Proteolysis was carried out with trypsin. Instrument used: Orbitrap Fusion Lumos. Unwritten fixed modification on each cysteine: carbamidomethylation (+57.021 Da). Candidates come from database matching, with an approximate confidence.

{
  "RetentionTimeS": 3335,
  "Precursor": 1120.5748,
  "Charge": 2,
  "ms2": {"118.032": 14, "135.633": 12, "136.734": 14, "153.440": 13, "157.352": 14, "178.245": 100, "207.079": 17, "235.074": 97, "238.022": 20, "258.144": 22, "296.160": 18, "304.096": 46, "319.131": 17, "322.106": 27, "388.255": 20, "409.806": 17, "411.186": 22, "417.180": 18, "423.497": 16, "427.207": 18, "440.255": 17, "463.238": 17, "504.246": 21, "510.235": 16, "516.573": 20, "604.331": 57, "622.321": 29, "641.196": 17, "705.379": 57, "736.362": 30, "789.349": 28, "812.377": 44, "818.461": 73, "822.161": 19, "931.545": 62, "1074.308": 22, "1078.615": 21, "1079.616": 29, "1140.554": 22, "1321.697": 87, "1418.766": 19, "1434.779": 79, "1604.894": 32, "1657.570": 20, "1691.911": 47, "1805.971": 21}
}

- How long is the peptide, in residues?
  Residue count: 20.

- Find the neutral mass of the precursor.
  It is 2239.135 Da, since (m/z − 1.00728) × 2 gives that value.

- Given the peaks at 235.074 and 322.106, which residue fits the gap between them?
  The residue mass of serine (S) is 87.032, which matches the gap of 87.032.

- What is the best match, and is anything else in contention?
  M[Oxidation]SSLNSGIINEFLLTSELQK
Est. probability: 0.99

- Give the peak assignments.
  207.079	a2
235.074	b2
258.144	y2-NH3
304.096	b3-H2O
322.106	b3
388.255	y3
417.180	b4-H2O
504.246	int. INEF
604.331	y5
705.379	y6
789.349	b8-NH3
818.461	y7
931.545	y8
1078.615	y9
1321.697	y11
1434.779	y12
1604.894	y14
1691.911	y15
1805.971	y16

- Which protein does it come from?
  2,6-beta-D-fructofuranosidase (CTM53_03705, A0AAJ3RS84), residues 348 to 367 (not unique: other genes encoding it, 10).

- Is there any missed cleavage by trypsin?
  None present.

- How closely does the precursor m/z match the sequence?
  Calculated m/z 1120.5776 implies an error of -2.5 ppm.

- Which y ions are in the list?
  y3, y5, y6, y7, y8, y9, y11, y12, y14, y15 and y16.